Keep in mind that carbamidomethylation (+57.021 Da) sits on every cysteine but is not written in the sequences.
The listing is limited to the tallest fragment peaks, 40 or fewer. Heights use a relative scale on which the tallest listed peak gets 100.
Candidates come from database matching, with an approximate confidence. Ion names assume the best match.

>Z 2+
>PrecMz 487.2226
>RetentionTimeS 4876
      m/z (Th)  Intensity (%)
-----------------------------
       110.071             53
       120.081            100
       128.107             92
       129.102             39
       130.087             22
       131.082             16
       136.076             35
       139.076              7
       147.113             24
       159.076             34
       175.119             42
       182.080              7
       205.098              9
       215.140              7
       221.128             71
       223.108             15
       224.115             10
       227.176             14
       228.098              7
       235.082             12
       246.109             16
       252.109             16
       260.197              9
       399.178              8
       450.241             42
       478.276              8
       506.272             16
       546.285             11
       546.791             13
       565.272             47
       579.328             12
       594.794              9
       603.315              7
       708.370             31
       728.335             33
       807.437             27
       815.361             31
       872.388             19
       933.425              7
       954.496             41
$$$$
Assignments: [(120.081, "imm F"), (131.082, "a2"), (136.076, "imm Y"), (159.076, "b2"), (175.119, "y1"), (205.098, "int. GF"), (228.098, "b3-18"), (246.109, "b3"), (399.178, "y7-18^2"), (450.241, "y4"), (565.272, "y5"), (728.335, "y6"), (815.361, "y7"), (872.388, "y8")]
First choice: TGSYDGFAR 99%
Modified residues: none | Calculated monoisotopic mass: 972.4301 Da | Cleavages seen: 6 of 8 | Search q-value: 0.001 | Observed mass: 972.431 Da | Order taken from the database: G6-A8

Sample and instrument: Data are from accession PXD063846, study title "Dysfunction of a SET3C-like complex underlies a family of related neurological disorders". This one is from Mus musculus. The sample: strain: Flp-In T-REx 293; material: cells; genotype: TBLR1 knockout; treatment: bait: wild-type TBLR1-mCherry. Digestion of the proteins employed trypsin. Fragmentation mode: HCD.